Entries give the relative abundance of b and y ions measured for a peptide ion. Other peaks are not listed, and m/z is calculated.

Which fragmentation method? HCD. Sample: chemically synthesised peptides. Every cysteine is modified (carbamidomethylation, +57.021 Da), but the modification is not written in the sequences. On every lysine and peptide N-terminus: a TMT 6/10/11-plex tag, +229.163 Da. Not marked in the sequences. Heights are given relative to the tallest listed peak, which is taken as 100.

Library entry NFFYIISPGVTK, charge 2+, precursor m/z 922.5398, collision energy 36
344.21  49 b_1,
376.28  81 y_1,
477.32  42 y_2,
491.28  58 b_2,
576.39  8 y_3,
633.41  7 y_4,
638.35  63 b_3,
730.47  100 y_5,
801.41  84 b_4,
817.50  68 y_6,
914.50  69 b_5,
930.58  29 y_7,
1027.58  28 b_6,
1043.67  13 y_8,
1114.61  17 b_7,
1206.73  9 y_9,
1353.80  6 y_10

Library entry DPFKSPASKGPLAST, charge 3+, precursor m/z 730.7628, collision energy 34
120.07  2 y_1,
207.10  3 y_2,
345.20  100 b_1,
442.25  2 b_2,
473.79  12 b_4^2,
488.27  2 y_5,
517.31  15 b_5^2,
545.29  2 y_6,
589.32  3 b_3,
601.35  7 b_7^2,
644.87  2 b_8^2,
801.48  2 y_12^2,
823.50  2 b_9^2,
900.53  1 b_11^2,
902.55  2 y_7,
923.55  20 y_14^2,
946.58  1 b_4,
957.08  1 b_12^2,
989.58  3 y_8,
1033.61  1 b_5,
1060.62  1 y_9,
1157.67  6 y_10,
1244.70  3 y_11

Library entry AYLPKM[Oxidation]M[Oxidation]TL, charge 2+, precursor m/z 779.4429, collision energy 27
301.21  42 b_1,
464.27  56 b_2,
516.34  12 b_5^2,
547.81  5 y_7^2,
577.35  100 b_3,
589.85  10 b_6^2,
663.37  19 b_7^2,
713.90  32 b_8^2,
981.53  44 y_6,
1094.62  10 y_7,
1257.68  11 y_8

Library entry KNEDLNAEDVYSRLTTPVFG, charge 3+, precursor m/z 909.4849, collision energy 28
223.11  84 y_2,
415.76  12 b_3^2,
419.23  91 y_4,
473.27  91 b_4^2,
520.28  16 y_5,
529.82  16 b_5^2,
586.84  40 b_6^2,
622.36  37 b_7^2,
686.88  49 b_8^2,
744.39  100 b_9^2,
793.92  51 b_10^2,
875.46  42 b_11^2,
890.51  9 y_8,
945.54  7 b_4,
977.54  14 y_9,
997.02  9 b_13^2,
1053.57  12 b_14^2,
1058.62  5 b_5,
1104.09  30 b_15^2,
1140.60  30 y_10,
1154.61  100 b_16^2,
1239.67  23 y_11,
1252.67  77 b_18^2,
1354.70  14 y_12,
1483.74  7 y_13

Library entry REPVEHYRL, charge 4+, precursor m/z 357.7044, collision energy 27
193.64  7 b_1^2,
258.16  17 b_2^2,
288.20  10 y_2,
294.67  18 y_4^2,
305.17  2 y_7^3,
306.69  9 b_3^2,
326.52  14 b_6^3,
356.22  31 b_4^2,
359.19  2 y_5^2,
386.27  1 b_1,
408.72  2 y_6^2,
420.74  100 b_5^2,
432.91  1 b_8^3,
451.27  74 y_3,
457.25  9 y_7^2,
489.27  10 b_6^2,
515.31  1 b_2,
588.33  15 y_4,
717.37  6 y_5,
816.44  1 y_6

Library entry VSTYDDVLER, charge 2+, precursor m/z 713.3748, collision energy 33
175.12  92 y_1,
304.16  7 y_2,
329.24  55 b_1,
416.27  17 b_2,
417.25  6 y_3,
516.31  100 y_4,
517.32  29 b_3,
631.34  52 y_5,
680.38  8 b_4,
746.37  4 y_6,
795.41  33 b_5,
909.43  6 y_7,
910.44  60 b_6,
1009.50  19 b_7,
1010.48  10 y_8,
1097.51  23 y_9,
1122.59  8 b_8,
1251.63  8 b_9

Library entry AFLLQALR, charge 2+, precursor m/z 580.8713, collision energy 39
175.12  96 y_1,
288.20  8 y_2,
301.21  42 b_1,
359.24  8 y_3,
448.28  46 b_2,
487.30  8 y_4,
561.36  100 b_3,
600.38  17 y_5,
674.44  75 b_4,
713.47  17 y_6,
802.50  58 b_5,
860.54  38 y_7,
873.54  46 b_6,
986.62  17 b_7

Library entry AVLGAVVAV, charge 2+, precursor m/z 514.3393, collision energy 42
118.09  10 y_1,
189.12  13 y_2,
301.21  13 b_1,
400.28  18 b_2,
513.36  12 b_3,
570.38  46 b_4,
641.42  100 b_5,
740.49  39 b_6,
839.56  2 b_7

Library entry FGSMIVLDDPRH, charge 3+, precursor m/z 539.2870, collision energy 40
156.08  43 y_1,
205.12  3 y_3^2,
377.24  4 b_1,
409.23  100 y_3,
434.26  5 b_2,
521.29  41 b_3,
524.26  2 y_4,
639.28  4 y_5,
652.33  59 b_4,
752.37  5 y_6,
765.42  21 b_5,
851.44  2 y_7,
864.49  5 b_6

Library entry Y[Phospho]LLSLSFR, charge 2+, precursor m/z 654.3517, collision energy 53
175.12  84 y_1,
322.19  15 y_2,
409.22  11 y_3,
473.20  100 b_1,
522.30  6 y_4,
586.28  60 b_2,
609.34  6 y_5,
699.37  27 b_3,
722.42  4 y_6,
786.40  7 b_4,
835.50  3 y_7

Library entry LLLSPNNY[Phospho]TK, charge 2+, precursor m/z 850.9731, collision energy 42
343.25  100 b_1,
376.28  31 y_1,
456.34  70 b_2,
477.32  17 y_2,
569.42  27 b_3,
656.45  15 b_4,
720.35  4 y_3,
834.40  4 y_4,
867.55  1 b_6,
1045.49  6 y_6,
1132.52  1 y_7